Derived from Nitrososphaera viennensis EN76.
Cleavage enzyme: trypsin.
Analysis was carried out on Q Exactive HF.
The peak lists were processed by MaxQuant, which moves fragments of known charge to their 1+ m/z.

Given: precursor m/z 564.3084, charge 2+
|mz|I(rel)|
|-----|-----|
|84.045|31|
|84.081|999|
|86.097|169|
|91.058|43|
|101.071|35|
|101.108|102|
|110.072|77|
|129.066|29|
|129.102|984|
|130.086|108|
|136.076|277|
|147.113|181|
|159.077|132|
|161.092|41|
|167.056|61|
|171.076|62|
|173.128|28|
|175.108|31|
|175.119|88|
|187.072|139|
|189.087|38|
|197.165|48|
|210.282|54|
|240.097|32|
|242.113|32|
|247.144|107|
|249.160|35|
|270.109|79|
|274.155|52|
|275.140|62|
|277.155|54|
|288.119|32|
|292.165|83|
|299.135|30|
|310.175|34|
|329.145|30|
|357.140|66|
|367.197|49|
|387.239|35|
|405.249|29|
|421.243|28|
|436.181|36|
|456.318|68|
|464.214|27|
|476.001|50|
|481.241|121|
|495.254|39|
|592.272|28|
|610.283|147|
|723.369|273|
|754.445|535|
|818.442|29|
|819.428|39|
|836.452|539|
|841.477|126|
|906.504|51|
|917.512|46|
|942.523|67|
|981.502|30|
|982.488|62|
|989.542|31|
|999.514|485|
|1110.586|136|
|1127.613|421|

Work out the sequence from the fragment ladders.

The neutral mass calculated from the precursor m/z 564.3084 and charge 2+ is 1126.602 Da.

From a start of water plus a proton (19.018), the y ions read from the C-terminal end:
y1 147.113: +128.095 = K
y2 310.175: +163.062 = Y
y3 367.197: +57.022 = G
y4 481.241: +114.044 = N
y5 610.283: +129.042 = E
y6 723.369: +113.086 = L/I
y7 836.452: +113.083 = L/I
y8 999.514: +163.062 = Y
Delta (MH+ - last y): 128.10 = K

Starting from a proton (1.007), the b series reads from the N-terminus:
b2 292.165: +291.158 = a gap that could be K + Y
b3 405.249: +113.084 = L/I
b? 818.442: +413.193 = residues left unassigned
b? 981.502: +163.060 = Y
From the end of the b ladder to the whole peptide (MH+, less water): 128.10 = K

Peptide matched to the spectrum: KYLLENGYK, computed mass 1126.602 Da. The masses do not tell L from I, so that choice is not read from the ladders.

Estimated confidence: firm
Interpreted peaks: 84.05 is Imm-E-H2O; 84.08 is Imm-K-NH3; 86.10 is Imm-L/I; 101.11 is a1; 129.10 is y1-H2O; 130.09 is y1-NH3; 136.08 is Imm-Y; 147.11 is y1; 274.16 is b2-H2O; 275.14 is b2-NH3; 292.17 is b2; 310.18 is y2; 367.20 is y3; 387.24 is b3-H2O; 405.25 is b3; 464.21 is y4-NH3; 481.24 is y4; 592.27 is y5-H2O; 610.28 is y5; 723.37 is y6; 818.44 is b7; 819.43 is y7-NH3; 836.45 is y7; 981.50 is b8; 982.49 is y8-NH3; 999.51 is y8; 1127.61 is prec